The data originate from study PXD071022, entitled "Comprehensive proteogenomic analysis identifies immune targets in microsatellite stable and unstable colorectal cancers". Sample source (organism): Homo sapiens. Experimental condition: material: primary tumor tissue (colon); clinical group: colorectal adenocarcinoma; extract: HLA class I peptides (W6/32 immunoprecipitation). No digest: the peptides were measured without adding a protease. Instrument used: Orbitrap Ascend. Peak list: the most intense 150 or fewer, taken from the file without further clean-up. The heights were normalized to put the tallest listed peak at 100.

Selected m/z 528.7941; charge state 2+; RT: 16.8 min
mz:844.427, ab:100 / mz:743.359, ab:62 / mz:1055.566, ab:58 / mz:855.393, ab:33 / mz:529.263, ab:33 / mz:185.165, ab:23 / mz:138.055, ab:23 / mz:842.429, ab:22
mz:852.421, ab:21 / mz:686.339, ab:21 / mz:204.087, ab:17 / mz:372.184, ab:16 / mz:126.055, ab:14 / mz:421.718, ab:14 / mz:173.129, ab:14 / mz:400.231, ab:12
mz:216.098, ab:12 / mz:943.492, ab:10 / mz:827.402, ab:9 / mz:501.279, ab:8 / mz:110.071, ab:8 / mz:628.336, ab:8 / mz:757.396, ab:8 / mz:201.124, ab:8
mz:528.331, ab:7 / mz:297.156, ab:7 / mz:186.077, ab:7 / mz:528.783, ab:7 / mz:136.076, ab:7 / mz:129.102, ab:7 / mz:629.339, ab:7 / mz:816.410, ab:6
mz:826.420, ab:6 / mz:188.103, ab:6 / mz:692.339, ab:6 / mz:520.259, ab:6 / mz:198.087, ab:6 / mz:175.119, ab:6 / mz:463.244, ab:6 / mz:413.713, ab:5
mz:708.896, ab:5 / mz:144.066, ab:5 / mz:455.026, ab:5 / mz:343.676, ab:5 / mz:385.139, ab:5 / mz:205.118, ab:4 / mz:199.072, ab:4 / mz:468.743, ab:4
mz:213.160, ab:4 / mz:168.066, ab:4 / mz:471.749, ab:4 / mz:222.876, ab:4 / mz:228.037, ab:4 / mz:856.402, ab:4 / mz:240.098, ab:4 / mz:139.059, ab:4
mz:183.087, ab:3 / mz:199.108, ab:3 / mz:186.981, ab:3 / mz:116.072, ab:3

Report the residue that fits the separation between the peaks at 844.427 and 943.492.
The step is 99.065; valine (V) has residue mass 99.068 and matches it.

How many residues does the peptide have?
9 residues in total.

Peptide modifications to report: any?
No.

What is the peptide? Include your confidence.
IVSQQTPQR
Confidence: 99%
Other possibilities: none

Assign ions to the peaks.
175.119 = y1 | 185.165 = a2 | 213.160 = b2 | 400.231 = y3 | 413.713 = y7-H2O^2 | 463.244 = y8-H2O^2 | 501.279 = y4 | 757.396 = y6 | 826.420 = y7-H2O | 827.402 = y7-NH3 | 844.427 = y7 | 943.492 = y8

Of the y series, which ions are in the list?
y1, y3, y4, y6, y7 and y8.

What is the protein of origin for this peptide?
Replication factor C subunit 3 (RFC3, P40938), residues 262 to 270.

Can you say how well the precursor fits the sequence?
By calculation the m/z is 528.7935, which means an error of +1.2 ppm.